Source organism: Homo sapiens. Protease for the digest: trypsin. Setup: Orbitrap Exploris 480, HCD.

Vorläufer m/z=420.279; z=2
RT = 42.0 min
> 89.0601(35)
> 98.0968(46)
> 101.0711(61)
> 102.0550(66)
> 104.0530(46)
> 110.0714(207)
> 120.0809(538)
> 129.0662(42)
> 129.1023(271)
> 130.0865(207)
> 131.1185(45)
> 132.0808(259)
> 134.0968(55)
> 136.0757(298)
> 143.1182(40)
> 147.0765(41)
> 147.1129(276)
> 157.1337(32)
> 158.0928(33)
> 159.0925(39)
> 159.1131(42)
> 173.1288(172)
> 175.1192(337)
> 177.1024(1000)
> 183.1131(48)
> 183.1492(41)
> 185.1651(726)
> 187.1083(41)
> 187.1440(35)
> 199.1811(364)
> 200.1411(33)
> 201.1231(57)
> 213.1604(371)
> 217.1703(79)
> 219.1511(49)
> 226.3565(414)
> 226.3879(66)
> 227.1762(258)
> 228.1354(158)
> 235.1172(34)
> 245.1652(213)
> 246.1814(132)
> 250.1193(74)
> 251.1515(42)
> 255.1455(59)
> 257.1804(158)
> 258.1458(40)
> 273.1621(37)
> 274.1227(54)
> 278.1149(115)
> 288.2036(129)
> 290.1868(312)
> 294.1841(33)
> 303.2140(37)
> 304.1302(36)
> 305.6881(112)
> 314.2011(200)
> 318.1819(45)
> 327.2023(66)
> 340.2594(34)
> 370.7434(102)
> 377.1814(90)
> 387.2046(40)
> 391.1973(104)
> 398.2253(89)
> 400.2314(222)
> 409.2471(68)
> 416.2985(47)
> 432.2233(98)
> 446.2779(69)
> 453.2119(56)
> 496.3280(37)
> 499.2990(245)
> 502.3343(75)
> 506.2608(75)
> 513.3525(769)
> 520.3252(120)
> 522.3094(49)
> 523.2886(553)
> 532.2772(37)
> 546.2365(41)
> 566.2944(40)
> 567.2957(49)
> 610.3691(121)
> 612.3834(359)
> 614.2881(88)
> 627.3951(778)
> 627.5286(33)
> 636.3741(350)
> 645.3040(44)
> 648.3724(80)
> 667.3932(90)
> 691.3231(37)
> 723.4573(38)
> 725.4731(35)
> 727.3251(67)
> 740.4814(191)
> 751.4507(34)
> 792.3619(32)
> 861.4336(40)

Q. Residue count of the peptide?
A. 7 residues in total.

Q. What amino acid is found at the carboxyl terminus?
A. Arginine (R)

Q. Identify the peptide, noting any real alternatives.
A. VLNPIKR, 0.99

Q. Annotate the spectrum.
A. y1-NH3 (158.0928), y1 (175.1192), a2 (185.1651), b2 (213.1604), y4(2+) (257.1804), y2 (303.2140), y5-NH3(2+) (305.6881), y5(2+) (314.2011), b3 (327.2023), y6(2+) (370.7434), y3 (416.2985), y4-NH3 (496.3280), y4 (513.3525), y5-NH3 (610.3691), y5 (627.3951), y6-NH3 (723.4573), y6 (740.4814)

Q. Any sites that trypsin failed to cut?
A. 1 left uncut: after K6.

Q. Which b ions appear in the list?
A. b2 and b3.

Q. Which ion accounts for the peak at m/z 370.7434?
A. The ion y6(2+) gives the peak at m/z 370.7434; it corresponds to the last 6 residues (LNPIKR), charge 2+.